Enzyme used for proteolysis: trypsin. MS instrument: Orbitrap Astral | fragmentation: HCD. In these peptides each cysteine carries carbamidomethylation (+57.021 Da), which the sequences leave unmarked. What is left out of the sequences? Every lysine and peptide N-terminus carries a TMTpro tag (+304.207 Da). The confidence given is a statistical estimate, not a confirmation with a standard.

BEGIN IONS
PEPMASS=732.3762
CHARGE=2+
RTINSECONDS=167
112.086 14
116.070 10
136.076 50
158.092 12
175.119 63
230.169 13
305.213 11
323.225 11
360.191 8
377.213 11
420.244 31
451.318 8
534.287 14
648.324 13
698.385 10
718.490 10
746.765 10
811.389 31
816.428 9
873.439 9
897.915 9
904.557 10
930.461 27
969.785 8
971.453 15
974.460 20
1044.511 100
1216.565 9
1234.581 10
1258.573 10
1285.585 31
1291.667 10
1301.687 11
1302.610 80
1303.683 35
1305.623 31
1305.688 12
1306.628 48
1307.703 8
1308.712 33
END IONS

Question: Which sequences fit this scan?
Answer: DNGGYYITTR
Estimated confidence: 99%

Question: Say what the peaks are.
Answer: 175.12 (y1); 377.21 (y3); 816.43 (y6); 873.44 (y7); 930.46 (y8); 1044.51 (y9); 420.24 (b1); 534.29 (b2); 648.32 (b4); 811.39 (b5); 974.46 (b6); 158.09 (y1-NH3); 360.19 (y3-NH3); 112.09 (immonium R-NH3); 136.08 (immonium Y); 305.21 (cleaved tag)

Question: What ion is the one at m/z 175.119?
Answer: That's y1 at m/z 175.119, in other words the last residue (R), charge 1+.

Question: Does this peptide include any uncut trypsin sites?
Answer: There are none.

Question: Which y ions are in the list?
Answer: y1, y3, y6, y7, y8 and y9.

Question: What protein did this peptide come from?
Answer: Tyrosine-protein kinase Yes (YES1, P07947), residues 218 to 227; the same sequence is also encoded elsewhere (other genes: 1).